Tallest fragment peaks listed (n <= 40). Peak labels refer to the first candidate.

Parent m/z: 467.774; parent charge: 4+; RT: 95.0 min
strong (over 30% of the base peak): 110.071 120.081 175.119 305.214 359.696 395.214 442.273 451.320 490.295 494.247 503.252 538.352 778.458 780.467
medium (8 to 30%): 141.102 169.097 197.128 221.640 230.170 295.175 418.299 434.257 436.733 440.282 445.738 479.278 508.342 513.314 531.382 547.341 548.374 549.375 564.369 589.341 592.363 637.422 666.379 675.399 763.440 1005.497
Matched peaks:
451.320 y1 +K(tmtpro)
538.352 y2 +S
637.422 y3 +V
442.273 b1 +(tmtpro)-H
221.640 b1^2+
589.341 b2 +F
295.175 b2^2+
359.696 b3^2+ +E
395.214 b4^2+ +A
445.738 b5^2+ +T
1005.497 b6 +D
503.252 b6^2+
436.733 b5-H2O^2+
494.247 b6-H2O^2+
110.071 Imm-H
120.081 Imm-F
305.214 cleaved tag
Matches:
* (tmtpro)-HFEATDILVSK(tmtpro), 0.99
Modifications: a TMTpro tag on the N-terminus and a TMTpro tag on K11; Calculated mass: 1867.0700 Da; Explained intensity: 55%; Protein match: Eukaryotic translation initiation factor 5B (EIF5B, O60841); Location: 1175-1185; Order taken from the database: none

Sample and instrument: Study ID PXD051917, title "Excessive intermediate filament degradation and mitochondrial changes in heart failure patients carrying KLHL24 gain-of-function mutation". Derived from Homo sapiens. Peptides were produced with trypsin as the protease. Fragmentation was carried out by HCD, with Orbitrap Exploris 480 as the instrument.